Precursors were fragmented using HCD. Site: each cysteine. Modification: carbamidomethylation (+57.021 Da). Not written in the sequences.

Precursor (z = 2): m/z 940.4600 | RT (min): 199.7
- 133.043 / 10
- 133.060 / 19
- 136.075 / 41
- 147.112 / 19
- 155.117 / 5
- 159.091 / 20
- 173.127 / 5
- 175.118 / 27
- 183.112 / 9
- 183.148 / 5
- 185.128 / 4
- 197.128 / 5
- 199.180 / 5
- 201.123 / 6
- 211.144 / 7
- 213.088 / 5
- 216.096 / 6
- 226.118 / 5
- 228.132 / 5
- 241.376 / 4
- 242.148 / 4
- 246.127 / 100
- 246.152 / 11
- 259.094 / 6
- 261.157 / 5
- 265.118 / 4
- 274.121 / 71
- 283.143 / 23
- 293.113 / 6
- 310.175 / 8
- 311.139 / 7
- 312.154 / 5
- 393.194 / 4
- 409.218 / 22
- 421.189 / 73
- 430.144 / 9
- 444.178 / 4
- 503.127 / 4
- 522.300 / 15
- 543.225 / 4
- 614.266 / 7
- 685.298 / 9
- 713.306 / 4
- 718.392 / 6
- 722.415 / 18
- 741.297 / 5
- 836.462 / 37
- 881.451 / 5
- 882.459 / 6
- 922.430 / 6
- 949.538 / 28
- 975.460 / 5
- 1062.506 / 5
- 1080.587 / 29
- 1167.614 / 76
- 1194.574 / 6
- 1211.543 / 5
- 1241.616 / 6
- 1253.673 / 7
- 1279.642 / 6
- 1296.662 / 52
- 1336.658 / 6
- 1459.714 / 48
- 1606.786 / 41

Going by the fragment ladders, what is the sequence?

Precursor: m/z 940.4600; charge: 2+; neutral mass: 1878.905 Da.

From a start of water plus a proton (19.018), the y ions read from the C-terminal end:
y1 175.118: +156.100 = R
y2 246.152: +71.034 = A
y3 409.218: +163.066 = Y
y4 522.300: +113.082 = L/I
y6 722.415: +200.115 = possibly L/I + S, or T + V
y7 836.462: +114.047 = N
y8 949.538: +113.076 = L/I
y9 1080.587: +131.049 = M
y10 1167.614: +87.027 = S
y11 1296.662: +129.048 = E
y12 1459.714: +163.052 = Y
y13 1606.786: +147.072 = F
Spacing between the final y ion and MH+: 273.13 = possibly C(+57.02) + L/I, or S + W

From a start of one proton (1.007), the b ions read from the N-terminal end:
b2 274.121: +273.114 = possibly C(+57.02) + L/I, or S + W
b3 421.189: +147.068 = F

From these steps alone: <273.114>FYESMLN<200.115>LYAR. I and L are not distinguished.

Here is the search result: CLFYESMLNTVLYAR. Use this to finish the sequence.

273.114 = C(cam)L (calculated 273.115)
200.115 = TV (calculated 200.116)
The peptide's calculated mass is 1878.901 Da.

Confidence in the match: very high, 99%
Peaks accounted for:
- 246.127: a2
- 1167.614: y10
- 421.189: b3
- 274.121: b2
- 1296.662: y11
- 1459.714: y12
- 136.075: imm. Y
- 1606.786: y13
- 836.462: y7
- 1080.587: y9
- 949.538: y8
- 175.118: y1
- 283.143: internal FY-CO
- 409.218: y3
- 722.415: y6
- 522.300: y4
- 246.152: y2
- 133.043: a1
- 183.112: internal TV-H2O
- 311.139: internal FY
- 1279.642: y11-NH3
- 293.113: internal YE
- 201.123: internal TV
- 216.096: internal NT
- 261.157: internal LF
- 173.127: internal TV-CO
- 228.132: internal LN
- 265.118: internal YE-CO
- 393.194: a3